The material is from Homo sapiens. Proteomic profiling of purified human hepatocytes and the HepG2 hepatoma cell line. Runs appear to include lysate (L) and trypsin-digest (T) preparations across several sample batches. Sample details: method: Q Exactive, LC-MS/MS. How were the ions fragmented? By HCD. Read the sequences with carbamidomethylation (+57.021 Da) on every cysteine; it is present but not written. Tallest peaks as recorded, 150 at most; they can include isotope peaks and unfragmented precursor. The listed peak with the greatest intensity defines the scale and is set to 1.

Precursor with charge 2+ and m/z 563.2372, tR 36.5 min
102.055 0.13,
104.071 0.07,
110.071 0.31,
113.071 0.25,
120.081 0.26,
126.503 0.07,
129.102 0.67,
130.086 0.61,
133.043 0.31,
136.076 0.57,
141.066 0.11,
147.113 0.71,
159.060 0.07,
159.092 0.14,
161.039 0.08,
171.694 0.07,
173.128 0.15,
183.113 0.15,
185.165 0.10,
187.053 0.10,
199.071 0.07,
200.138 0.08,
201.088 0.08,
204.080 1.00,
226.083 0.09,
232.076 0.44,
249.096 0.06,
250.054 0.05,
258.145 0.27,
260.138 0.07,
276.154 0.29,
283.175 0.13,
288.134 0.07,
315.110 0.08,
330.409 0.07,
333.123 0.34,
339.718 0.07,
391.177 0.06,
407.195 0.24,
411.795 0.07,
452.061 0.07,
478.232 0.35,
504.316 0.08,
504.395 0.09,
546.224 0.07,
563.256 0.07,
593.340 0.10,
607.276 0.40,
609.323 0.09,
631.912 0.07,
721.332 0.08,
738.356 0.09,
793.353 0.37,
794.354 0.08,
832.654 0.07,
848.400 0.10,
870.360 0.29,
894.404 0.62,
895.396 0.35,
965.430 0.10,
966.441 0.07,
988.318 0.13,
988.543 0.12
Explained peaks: a2 at 204.080; y1 at 147.113; y1-H2O at 129.102; y7 at 894.404; y1-NH3 at 130.086; b2 at 232.076; y5 at 607.276; y6 at 793.353; y4 at 478.232; b3 at 333.123; a1 at 133.043; y2 at 276.154; y2-H2O at 258.145; y3 at 407.195; Imm-W at 159.092; Imm-E at 102.055; y8 at 965.430; y6 isotope at 794.354; b3-H2O at 315.110; internal EA at 201.088; internal TW at 288.134; internal TW-CO at 260.138; y8 isotope at 966.441
Match: CATWEAMEK (99%)
Elemental formula: C47H72N12O16S2
Monoisotopic mass: 1124.4631 Da
Intensity explained: 60%
Bonds covered: 8 of 8
Taxon: Homo sapiens
Measured neutral mass: 1124.460 Da
Residues the ladder does not order: none